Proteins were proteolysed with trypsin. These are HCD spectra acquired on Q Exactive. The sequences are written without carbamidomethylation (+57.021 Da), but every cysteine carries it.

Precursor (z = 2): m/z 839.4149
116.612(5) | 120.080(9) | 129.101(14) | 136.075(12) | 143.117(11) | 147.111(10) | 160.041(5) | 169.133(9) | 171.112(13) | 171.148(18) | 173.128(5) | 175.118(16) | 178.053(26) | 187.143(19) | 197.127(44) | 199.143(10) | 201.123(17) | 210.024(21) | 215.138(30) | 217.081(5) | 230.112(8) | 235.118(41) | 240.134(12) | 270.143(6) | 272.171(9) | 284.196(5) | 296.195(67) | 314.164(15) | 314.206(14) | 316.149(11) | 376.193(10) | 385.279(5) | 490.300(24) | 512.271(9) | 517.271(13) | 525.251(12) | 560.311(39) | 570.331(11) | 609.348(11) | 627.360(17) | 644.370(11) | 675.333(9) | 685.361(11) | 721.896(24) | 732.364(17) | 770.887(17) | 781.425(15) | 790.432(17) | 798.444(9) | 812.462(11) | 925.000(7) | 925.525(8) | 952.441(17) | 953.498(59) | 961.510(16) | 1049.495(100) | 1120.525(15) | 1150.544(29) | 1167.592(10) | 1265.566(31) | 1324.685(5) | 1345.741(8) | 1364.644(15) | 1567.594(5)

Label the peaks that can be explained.
| m/z | ion |
|---|---|
| 175.118 | y(1) |
| 376.193 | y(3) |
| 560.311 | y(5) |
| 675.333 | y(6) |
| 732.364 | y(7) |
| 952.441 | y(9) |
| 1049.495 | y(10) |
| 525.251 | y(10)++ |
| 1150.544 | y(11) |
| 1265.566 | y(12) |
| 1364.644 | y(13) |
| 215.138 | b(2) |
| 314.206 | b(3) |
| 197.127 | b(2)-H2O |
| 296.195 | b(3)-H2O |
| 187.143 | a(2) |
| 171.148 | int VV-CO |
| 173.128 | int TV-CO |
| 199.143 | int VV |
| 201.123 | int TV |
| 217.081 | int DT |
| 316.149 | int VDT |
| 136.075 | immonium Y |

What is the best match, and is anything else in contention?
LTVVDTPGYGDAINSR (highly likely)

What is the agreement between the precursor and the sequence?
Error -12.9 ppm vs. calculated m/z 839.4258.